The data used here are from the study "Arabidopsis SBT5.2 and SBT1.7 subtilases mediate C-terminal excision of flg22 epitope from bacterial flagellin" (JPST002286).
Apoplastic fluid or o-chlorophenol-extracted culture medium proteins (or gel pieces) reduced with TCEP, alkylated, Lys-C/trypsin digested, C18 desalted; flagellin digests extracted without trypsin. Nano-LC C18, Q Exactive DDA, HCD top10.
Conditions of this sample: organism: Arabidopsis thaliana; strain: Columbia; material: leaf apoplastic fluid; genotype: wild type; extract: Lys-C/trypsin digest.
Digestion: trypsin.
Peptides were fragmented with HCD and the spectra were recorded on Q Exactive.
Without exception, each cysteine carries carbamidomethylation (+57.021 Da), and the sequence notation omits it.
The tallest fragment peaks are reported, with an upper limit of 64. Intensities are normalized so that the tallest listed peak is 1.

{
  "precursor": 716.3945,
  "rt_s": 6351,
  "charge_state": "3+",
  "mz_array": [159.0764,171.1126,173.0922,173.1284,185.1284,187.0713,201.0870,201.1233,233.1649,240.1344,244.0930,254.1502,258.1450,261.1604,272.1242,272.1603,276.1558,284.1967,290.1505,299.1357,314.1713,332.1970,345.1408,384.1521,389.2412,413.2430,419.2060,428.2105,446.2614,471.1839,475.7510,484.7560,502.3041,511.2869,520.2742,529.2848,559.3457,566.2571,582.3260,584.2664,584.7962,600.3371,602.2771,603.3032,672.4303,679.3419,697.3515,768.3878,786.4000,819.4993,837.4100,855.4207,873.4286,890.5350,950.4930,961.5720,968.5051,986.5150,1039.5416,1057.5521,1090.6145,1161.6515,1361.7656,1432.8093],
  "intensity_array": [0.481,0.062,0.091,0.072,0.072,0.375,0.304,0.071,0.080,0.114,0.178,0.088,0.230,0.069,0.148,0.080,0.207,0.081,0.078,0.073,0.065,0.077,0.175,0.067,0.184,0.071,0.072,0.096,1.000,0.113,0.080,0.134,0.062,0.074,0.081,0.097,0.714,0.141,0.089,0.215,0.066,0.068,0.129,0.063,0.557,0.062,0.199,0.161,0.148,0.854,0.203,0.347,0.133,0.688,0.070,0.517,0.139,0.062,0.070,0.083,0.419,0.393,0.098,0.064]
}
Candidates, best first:
* DAGTGSLLASLAEAAFLIGLEK (confidence 0.99)
Formula: C96H159N23O32 | Calculated mass: 2146.1522 Da | Mass error: +4.4 ppm | Matched intensity: 86% | Backbone bonds with an ion: 17 of 21 | Precursor neutral mass: 2146.162 Da
Matched peaks:
159.0764 a2
171.1126 int(IG)
173.0922 int(AE-CO)
173.1284 int(SL-CO)
185.1284 int(LA)
187.0713 b2
201.0870 int(AE)
201.1233 int(SL)
233.1649 int(FL-CO)
244.0930 b3
254.1502 int(LAS-H2O)
258.1450 y2-H2O
261.1604 int(FL)
272.1242 int(AEA)
272.1603 int(LAS)
276.1558 y2
284.1967 int(LIG)
290.1505 int(AAF)
314.1713 int(LAE)
332.1970 int(AFL)
345.1408 b4
384.1521 b5-H2O
389.2412 y3
413.2430 int(IGLE)
446.2614 y4
471.1839 b6-H2O
559.3457 y5
584.2664 b7-H2O
602.2771 b7
672.4303 y6
697.3515 b8-H2O
768.3878 b9-H2O
786.4000 b9
819.4993 y7
855.4207 b10-H2O
873.4286 b10
890.5350 y8
961.5720 y9
968.5051 b11-H2O
986.5150 b11
1039.5416 b12-H2O
1057.5521 b12
1090.6145 y10
1161.6515 y11
1361.7656 y13
1432.8093 y14